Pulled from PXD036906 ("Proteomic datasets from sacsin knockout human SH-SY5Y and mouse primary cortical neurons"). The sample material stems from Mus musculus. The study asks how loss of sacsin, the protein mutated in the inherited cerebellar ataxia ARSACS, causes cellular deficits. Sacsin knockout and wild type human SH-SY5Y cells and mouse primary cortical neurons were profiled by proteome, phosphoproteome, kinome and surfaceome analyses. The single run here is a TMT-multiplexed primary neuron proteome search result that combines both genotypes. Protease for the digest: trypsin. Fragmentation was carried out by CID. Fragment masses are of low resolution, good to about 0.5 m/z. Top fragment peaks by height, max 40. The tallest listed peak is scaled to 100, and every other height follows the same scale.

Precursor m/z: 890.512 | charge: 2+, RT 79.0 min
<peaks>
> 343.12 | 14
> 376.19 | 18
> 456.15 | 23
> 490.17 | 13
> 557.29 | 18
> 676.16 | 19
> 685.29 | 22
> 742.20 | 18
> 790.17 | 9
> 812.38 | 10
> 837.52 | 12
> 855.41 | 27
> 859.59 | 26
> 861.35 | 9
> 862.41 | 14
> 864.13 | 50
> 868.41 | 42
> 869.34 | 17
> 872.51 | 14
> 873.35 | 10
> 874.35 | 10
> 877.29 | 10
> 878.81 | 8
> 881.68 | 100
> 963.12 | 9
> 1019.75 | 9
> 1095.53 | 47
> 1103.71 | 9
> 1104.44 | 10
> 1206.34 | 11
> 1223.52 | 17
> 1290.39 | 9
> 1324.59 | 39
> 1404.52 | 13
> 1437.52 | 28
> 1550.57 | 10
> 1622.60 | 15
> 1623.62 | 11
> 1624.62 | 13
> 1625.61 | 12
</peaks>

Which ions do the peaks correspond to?
  881.68 prec-H2O++
  1095.53 y7
  1324.59 y9
  1437.52 y10
  456.15 b2
  685.29 b4
  676.16 y3
  557.29 b3
  376.19 y1
  742.20 b5
  1223.52 y8
  343.12 b1
  490.17 y2
  1404.52 b10
  1104.44 b8
  874.35 y5-NH3
  790.17 y4

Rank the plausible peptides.
[TMT6plex]-LLTQGFTNWNK[TMT6plex] (0.99)

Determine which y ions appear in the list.
y1, y2, y3, y4, y7, y8, y9 and y10.

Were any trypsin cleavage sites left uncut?
Count: 0.